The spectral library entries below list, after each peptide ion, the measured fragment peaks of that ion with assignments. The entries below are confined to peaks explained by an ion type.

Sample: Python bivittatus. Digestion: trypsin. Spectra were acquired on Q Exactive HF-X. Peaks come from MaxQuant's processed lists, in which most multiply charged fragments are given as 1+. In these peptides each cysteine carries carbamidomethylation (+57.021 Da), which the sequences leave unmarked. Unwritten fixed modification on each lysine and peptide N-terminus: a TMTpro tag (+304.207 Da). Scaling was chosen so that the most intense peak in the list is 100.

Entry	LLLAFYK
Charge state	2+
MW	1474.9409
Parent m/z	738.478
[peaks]
1475.948(100) prec
1058.658(31) y6
1025.635(12) b6
945.572(28) y5
862.572(35) b5
834.577(7) a5
832.490(43) y4
761.451(42) y3
715.503(55) b4
644.467(56) b3
614.383(40) y2
531.383(68) b2
451.320(57) y1
418.298(81) b1
390.304(29) a1
305.214(38) whole tag
136.076(10) imm(Y)
120.081(15) imm(F)
Assignment confidence: 0.99

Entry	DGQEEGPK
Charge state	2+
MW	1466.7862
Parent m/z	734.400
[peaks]
1467.793(100) prec
1048.559(10) y7
920.428(8) b6
863.478(4) y5
863.407(14) b5
845.468(1) y5-H2O
835.412(3) a5
716.426(2) y4-H2O
605.394(16) y3
605.321(5) b3
577.326(1) a3
548.373(10) y2
477.263(2) b2
451.319(3) y1
420.241(12) b1
305.214(5) whole tag
Assignment confidence: 0.99

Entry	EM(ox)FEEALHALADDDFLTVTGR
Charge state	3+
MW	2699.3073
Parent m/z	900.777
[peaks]
1393.696(48) y13
1378.665(15) b9
1243.629(19) b8-CH4SO
1209.573(44) y11
1170.565(46) b7
1106.567(28) b7-CH4SO
1057.481(30) b6
1023.508(18) y9
993.486(16) b6-CH4SO
986.442(10) b5
793.457(20) y7
581.290(6) b2
533.307(10) y5
322.187(7) ALH internal
305.214(17) whole tag
209.104(10) HA internal
175.119(11) y1
120.081(28) imm(F)
110.072(100) imm(H)
Assignment confidence: 0.99

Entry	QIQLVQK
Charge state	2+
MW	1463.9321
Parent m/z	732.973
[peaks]
1464.939(100) prec
1032.678(17) y6
1014.626(22) b6
919.590(19) y5
902.564(8) y5-NH3
886.569(53) b5
791.532(26) y4
787.500(68) b4
759.505(12) a4
678.448(43) y3
674.416(73) b3
646.421(9) a3
579.379(55) y2
562.352(17) y2-NH3
546.358(45) b2
518.363(16) a2
451.320(61) y1
433.273(99) b1
405.278(23) a1
305.214(38) whole tag
242.150(8) IQ internal
Assignment confidence: 0.99